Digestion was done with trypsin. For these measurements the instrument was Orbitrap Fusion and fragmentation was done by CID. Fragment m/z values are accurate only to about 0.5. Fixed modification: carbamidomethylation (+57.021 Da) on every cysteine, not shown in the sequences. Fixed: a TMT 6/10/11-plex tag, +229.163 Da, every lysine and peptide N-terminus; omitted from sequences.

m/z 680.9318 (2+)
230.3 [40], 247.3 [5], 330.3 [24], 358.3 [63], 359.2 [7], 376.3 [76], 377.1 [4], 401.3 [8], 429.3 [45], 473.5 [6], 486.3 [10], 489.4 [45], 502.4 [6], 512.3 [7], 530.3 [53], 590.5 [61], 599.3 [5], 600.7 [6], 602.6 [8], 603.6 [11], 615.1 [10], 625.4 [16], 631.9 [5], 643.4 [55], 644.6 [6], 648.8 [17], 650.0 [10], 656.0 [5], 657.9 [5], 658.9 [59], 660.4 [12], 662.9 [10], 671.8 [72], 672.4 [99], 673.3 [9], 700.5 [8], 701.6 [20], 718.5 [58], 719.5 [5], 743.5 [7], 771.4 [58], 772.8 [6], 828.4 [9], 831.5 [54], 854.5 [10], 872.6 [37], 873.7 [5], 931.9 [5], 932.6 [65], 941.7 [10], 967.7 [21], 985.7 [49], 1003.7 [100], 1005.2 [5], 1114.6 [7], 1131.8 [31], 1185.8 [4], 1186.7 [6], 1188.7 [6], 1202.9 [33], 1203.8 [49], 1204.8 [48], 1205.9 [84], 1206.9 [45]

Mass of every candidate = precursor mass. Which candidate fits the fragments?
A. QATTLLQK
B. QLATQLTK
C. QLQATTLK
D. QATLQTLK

D, sequence QATLQTLK. Count of matched b and y ions: 9 for A, 9 for B, 10 for C and 15 for D.

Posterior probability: 99%
What each peak is: a1 at 330.3; b1 at 358.3; y1 at 376.3; y1 13C at 377.1; a2 at 401.3; b2 at 429.3; y2 at 489.4; b3-18 at 512.3; b3 at 530.3; y3 at 590.5; b4-18 at 625.4; b4 at 643.4; precursor-18(2+) at 671.8; y4-18 at 700.5; y4-17 at 701.6; y4 at 718.5; y4 13C at 719.5; a5 at 743.5; b5 at 771.4; y5 at 831.5; b6-18 at 854.5; b6 at 872.6; b6 13C at 873.7; y6 at 932.6; b7-18 at 967.7; b7 at 985.7; y7 at 1003.7